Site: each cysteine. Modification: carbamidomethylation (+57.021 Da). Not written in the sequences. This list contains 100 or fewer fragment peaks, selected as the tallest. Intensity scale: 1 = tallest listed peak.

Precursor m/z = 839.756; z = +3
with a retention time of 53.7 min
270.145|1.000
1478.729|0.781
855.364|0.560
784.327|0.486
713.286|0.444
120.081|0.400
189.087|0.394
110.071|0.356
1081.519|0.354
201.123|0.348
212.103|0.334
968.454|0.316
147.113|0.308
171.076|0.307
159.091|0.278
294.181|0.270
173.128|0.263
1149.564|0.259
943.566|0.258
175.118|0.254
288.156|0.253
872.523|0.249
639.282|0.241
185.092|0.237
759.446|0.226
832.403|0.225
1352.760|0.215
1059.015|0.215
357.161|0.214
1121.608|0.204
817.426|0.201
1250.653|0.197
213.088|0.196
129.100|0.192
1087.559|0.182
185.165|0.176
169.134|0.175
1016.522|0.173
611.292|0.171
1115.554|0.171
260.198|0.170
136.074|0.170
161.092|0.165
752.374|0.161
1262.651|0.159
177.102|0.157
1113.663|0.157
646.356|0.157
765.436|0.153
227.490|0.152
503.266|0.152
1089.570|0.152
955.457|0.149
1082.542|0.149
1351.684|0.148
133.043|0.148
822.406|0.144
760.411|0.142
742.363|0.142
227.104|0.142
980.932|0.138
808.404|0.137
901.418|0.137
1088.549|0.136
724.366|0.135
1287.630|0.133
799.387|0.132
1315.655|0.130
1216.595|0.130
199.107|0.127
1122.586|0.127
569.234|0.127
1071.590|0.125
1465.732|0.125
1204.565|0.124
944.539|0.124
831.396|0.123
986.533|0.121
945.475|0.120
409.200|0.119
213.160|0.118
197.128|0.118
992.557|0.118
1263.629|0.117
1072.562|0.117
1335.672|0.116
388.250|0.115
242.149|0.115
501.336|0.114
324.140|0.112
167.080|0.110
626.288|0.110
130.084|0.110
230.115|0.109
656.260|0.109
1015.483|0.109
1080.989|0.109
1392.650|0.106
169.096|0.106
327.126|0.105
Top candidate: STVLSLDWHPNSVLLAAGSCDFK
Probability: 99%
Lower-ranked matches: none found
Modified residues: only the fixed ones
Share of listed intensity explained: 41%
Bond coverage: 16 of 22
Observed mass: 2516.246 Da
Peak identities:
| m/z | ion |
|---|---|
| 147.113 | y1+ |
| 294.181 | y2+ |
| 409.200 | y3+ |
| 569.234 | y4+ |
| 656.260 | y5+ |
| 713.286 | y6+ |
| 784.327 | y7+ |
| 855.364 | y8+ |
| 968.454 | y9+ |
| 1081.519 | y10+ |
| 1478.729 | y14+ |
| 808.404 | y15++ |
| 1015.483 | y18++ |
| 1059.015 | y19++ |
| 1115.554 | y20++ |
| 189.087 | b2+ |
| 288.156 | b3+ |
| 129.100 | y1-H2O+ |
| 130.084 | y1-NH3+ |
| 799.387 | y15-H2O++ |
| 171.076 | b2-H2O+ |
| 270.145 | b3-H2O+ |
| 161.092 | a2+ |
| 110.071 | immonium H |
| 120.081 | immonium F |
| 133.043 | immonium C(cam) |
| 159.091 | immonium W |

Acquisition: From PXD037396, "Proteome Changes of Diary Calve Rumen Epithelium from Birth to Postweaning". Sample source (organism): Bos taurus. Recorded for this sample: strain: Holstein; material: rumen epithelium. enzyme=trypsin. Spectra were recorded on Q Exactive HF using HCD fragmentation.